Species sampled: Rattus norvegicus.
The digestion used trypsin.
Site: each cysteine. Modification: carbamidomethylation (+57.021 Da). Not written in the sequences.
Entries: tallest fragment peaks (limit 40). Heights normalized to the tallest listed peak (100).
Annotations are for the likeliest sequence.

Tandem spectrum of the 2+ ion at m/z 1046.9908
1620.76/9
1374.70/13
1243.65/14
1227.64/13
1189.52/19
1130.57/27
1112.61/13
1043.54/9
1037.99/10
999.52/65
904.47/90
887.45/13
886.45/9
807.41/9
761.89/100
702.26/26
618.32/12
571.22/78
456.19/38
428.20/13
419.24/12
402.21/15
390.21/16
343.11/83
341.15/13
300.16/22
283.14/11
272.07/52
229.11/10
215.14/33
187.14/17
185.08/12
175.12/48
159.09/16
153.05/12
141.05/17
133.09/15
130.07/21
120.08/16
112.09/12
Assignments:
- y1 +R, 175.12
- y3 +PF, 419.24
- y7, 807.41
- y8 +P, 904.47
- y13++, 761.89
- b2 +CQ[Ammonia-loss], 272.07
- b3 +A, 343.11
- b4 +L, 456.19
- b5 +D, 571.22
- b6 +M, 702.26
- b10, 1189.52
- y3-NH3, 402.21
- y8-H2O, 886.45
- y8-NH3, 887.45
- y9-NH3, 1043.54
- y10-NH3, 1130.57
- y11-NH3, 1243.65
- y12-NH3, 1374.70
- y14-NH3, 1620.76
- a4, 428.20
- p-H2O++, 1037.99
- int ALD, 300.16
- R-NH3 immonium, 112.09
- F immonium, 120.08
Ranking: {"CQ[Ammonia-loss]ALDMMISRPPGFSPFR": "fair, 75%", "something else": "speculative, 25%"}
Measured neutral mass: 2091.967 Da